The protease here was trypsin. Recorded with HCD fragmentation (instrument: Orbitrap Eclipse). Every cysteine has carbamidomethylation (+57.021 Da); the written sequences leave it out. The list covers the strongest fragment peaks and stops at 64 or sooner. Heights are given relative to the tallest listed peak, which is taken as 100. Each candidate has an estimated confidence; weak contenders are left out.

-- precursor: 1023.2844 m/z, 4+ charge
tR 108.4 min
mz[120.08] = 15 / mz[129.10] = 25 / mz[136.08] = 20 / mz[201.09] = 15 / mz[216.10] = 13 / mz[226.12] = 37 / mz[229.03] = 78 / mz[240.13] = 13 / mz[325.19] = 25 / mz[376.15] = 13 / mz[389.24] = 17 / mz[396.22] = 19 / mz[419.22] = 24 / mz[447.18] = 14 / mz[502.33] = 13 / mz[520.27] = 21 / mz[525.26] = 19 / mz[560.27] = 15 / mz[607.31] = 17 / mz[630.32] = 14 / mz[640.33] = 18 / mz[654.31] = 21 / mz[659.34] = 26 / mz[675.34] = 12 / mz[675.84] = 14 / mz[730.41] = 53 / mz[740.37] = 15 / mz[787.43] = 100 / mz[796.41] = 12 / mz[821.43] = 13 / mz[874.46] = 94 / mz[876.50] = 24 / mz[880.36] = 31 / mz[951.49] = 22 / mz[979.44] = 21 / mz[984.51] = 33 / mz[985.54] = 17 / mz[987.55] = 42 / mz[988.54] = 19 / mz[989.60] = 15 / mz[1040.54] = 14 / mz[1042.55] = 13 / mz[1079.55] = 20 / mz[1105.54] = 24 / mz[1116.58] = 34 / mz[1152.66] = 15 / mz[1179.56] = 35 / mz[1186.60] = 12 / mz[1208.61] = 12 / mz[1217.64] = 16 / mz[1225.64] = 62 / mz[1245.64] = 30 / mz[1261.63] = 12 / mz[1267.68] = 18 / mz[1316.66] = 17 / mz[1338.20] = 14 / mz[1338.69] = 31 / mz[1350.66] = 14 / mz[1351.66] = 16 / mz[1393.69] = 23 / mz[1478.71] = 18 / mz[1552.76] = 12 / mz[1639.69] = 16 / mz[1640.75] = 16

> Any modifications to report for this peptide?
Yes - oxidation on M16.

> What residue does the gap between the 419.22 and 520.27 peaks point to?
The observed gap, 101.05, agrees with the residue mass of threonine (T), 101.05.

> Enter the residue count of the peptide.
Length: 37 residues.

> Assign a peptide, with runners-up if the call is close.
KAEAFQLYQEAAQLDM[Oxidation]LLEKLPQVAEEISGPLTSANK
P(correct): 0.99

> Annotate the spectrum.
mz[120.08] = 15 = immonium F / mz[129.10] = 25 = y1-H2O / mz[136.08] = 20 = immonium Y / mz[201.09] = 15 = int(AE) / mz[216.10] = 13 = ? / mz[226.12] = 37 = int(PQ) / mz[229.03] = 78 = ? / mz[240.13] = 13 = ? / mz[325.19] = 25 = int(PQV) / mz[376.15] = 13 = int(LDM[Oxidation]) / mz[389.24] = 17 = ? / mz[396.22] = 19 = ? / mz[419.22] = 24 = y4 / mz[447.18] = 14 = ? / mz[502.33] = 13 = ? / mz[520.27] = 21 = y5 / mz[525.26] = 19 = int(PQVAE) / mz[560.27] = 15 = ? / mz[607.31] = 17 = ? / mz[630.32] = 14 = ? / mz[640.33] = 18 = b11++ / mz[654.31] = 21 = int(PQVAEE) / mz[659.34] = 26 = ? / mz[675.34] = 12 = b6 / mz[675.84] = 14 = b12++ / mz[730.41] = 53 = y7 / mz[740.37] = 15 = ? / mz[787.43] = 100 = y8 / mz[796.41] = 12 = b14++ / mz[821.43] = 13 = ? / mz[874.46] = 94 = y9 / mz[876.50] = 24 = ? / mz[880.36] = 31 = ? / mz[951.49] = 22 = b8 / mz[979.44] = 21 = ? / mz[984.51] = 33 = ? / mz[985.54] = 17 = ? / mz[987.55] = 42 = y10 / mz[988.54] = 19 = ? / mz[989.60] = 15 = ? / mz[1040.54] = 14 = b18++ / mz[1042.55] = 13 = ? / mz[1079.55] = 20 = b9 / mz[1105.54] = 24 = ? / mz[1116.58] = 34 = y11 / mz[1152.66] = 15 = ? / mz[1179.56] = 35 = ? / mz[1186.60] = 12 = ? / mz[1208.61] = 12 = b10 / mz[1217.64] = 16 = ? / mz[1225.64] = 62 = b21++ / mz[1245.64] = 30 = y12 / mz[1261.63] = 12 = b11-H2O / mz[1267.68] = 18 = ? / mz[1316.66] = 17 = y13 / mz[1338.20] = 14 = b23++ / mz[1338.69] = 31 = b23++ iso1 / mz[1350.66] = 14 = b12 / mz[1351.66] = 16 = b12 iso1 / mz[1393.69] = 23 = ? / mz[1478.71] = 18 = b13 / mz[1552.76] = 12 = ? / mz[1639.69] = 16 = ? / mz[1640.75] = 16 = ?

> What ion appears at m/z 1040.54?
The ion observed at m/z 1040.54 is b18++. It represents the first 18 residues (KAEAFQLYQEAAQLDMLL), charge 2+.

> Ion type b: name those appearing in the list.
b6, b8, b9, b10, b11, b12, b13, b14, b18, b21 and b23.

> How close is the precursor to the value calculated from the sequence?
The computed m/z is 1023.2818; the error is therefore +2.6 ppm.